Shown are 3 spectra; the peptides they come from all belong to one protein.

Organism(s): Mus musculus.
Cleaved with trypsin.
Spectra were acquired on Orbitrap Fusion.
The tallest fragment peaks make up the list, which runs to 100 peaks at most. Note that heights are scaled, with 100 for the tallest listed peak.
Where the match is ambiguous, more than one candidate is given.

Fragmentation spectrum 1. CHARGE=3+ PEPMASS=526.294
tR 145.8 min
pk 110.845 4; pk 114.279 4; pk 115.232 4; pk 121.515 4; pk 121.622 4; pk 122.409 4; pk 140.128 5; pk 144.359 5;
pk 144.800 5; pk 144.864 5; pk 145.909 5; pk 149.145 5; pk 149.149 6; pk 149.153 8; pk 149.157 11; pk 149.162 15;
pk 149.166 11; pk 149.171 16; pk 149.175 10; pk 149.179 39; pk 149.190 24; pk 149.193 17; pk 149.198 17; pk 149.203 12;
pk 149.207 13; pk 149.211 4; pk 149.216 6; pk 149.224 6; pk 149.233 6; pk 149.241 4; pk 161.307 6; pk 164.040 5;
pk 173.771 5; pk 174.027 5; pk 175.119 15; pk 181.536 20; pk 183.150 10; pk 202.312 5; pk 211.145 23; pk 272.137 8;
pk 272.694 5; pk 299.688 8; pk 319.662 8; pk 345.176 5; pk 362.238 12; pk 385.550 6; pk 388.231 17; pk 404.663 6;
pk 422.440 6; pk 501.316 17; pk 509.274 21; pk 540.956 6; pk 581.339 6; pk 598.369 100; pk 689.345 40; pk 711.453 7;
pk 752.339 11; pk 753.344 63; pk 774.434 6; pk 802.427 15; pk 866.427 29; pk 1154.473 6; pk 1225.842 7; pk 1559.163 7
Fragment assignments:
y1 +R 175.119
y3 +VN 388.231
y4 +L 501.316
y5 +P 598.369
y5^2 299.688
y6 +I 711.453
b1 +(+304.21)-G 362.238
b2 +M(+15.99) 509.274
b4 +ED 753.344
b5 +L 866.427
y2-NH3 272.137
y5-NH3 581.339
b4-CH4SO 689.345
b5-CH4SO 802.427
Peptide call: (+304.21)-GM(+15.99)EDLIPLVNR, probability 99%

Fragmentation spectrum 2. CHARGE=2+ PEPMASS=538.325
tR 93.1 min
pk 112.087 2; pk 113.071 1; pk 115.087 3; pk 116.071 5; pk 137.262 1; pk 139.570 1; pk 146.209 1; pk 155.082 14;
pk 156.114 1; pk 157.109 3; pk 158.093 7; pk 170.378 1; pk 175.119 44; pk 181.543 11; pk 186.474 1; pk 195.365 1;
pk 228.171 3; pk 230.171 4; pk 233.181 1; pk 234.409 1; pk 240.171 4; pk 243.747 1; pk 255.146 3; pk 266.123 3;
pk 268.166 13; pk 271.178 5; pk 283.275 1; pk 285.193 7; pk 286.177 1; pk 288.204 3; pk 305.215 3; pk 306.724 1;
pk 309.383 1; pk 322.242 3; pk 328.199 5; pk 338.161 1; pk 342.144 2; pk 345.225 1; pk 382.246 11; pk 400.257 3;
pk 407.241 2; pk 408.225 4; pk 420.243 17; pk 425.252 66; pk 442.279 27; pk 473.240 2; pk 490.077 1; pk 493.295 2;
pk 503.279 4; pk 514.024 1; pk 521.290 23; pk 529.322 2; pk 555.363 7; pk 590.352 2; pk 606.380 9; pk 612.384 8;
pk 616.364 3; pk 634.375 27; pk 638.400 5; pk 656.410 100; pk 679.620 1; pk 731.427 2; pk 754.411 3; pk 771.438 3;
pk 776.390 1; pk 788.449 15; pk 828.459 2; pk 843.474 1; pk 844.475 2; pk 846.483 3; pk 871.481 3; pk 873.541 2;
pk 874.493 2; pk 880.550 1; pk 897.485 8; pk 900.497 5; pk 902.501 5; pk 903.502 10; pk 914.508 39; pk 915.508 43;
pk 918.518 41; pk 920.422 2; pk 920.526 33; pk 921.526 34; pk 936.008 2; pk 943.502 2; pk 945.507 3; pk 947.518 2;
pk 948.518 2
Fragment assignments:
y1 +R 175.119
y2 +L 288.204
y3 +G 345.225
y4 +P 442.279
y5 +L 555.363
y6 +T 656.410
b1 +(+304.21)-D 420.243
b2 +T 521.290
b3 +L 634.375
b4 +P 731.427
b5 +G 788.449
y1-H2O 157.109
y1-NH3 158.093
y2-NH3 271.178
y3-NH3 328.199
y4-NH3 425.252
y6-H2O 638.400
b2-H2O 503.279
b3-H2O 616.364
a2 493.295
a3 606.380
p-H2O^2 529.322
internal-PG 155.082
internal-LPG 268.166
R-NH3 immonium 112.087
tag ion 305.215
Peptide call: (+304.21)-DTLPGLR, probability 99%

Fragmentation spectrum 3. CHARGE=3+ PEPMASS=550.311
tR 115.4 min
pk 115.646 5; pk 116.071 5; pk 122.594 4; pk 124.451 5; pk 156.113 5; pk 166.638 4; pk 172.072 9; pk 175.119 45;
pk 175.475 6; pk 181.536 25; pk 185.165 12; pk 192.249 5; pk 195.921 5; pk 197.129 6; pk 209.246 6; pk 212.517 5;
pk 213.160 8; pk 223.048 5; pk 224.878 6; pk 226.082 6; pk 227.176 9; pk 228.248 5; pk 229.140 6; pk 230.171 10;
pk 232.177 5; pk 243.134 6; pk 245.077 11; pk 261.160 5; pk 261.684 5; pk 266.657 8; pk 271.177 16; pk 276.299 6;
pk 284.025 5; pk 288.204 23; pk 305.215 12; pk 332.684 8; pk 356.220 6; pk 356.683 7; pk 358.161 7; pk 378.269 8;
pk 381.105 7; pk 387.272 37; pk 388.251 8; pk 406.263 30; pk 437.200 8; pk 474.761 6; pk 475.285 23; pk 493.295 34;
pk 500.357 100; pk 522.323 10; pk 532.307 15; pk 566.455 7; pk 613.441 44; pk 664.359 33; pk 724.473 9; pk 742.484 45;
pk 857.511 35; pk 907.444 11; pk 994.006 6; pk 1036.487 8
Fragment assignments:
y1 +R 175.119
y2 +I 288.204
y3 +V 387.272
y4 +L 500.357
y5 +I 613.441
y6 +E 742.484
y7 +D 857.511
b1 +(+304.21)-T 406.263
b2 +S 493.295
b4 +GN 664.359
b6 +QD 907.444
b7 +E 1036.487
y2-NH3 271.177
y6-H2O 724.473
b2-H2O 475.285
b3-H2O 532.307
a1 378.269
a3 522.323
internal-GN 172.072
internal-LV-CO 185.165
internal-LV 213.160
internal-IL 227.176
internal-EI 243.134
internal-DE 245.077
internal-EIL 356.220
internal-DEI 358.161
tag ion 305.215
Peptide call: (+304.21)-TSGNQDEILVIR, probability 99%

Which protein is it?
Dynamin-1 (Dnm1, P39053).

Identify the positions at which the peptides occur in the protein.
GMEDLIPLVNR (5-15), DTLPGLR (291-297), TSGNQDEILVIR (511-522).

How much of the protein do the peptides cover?
covered=30; length=867 residues; coverage=3%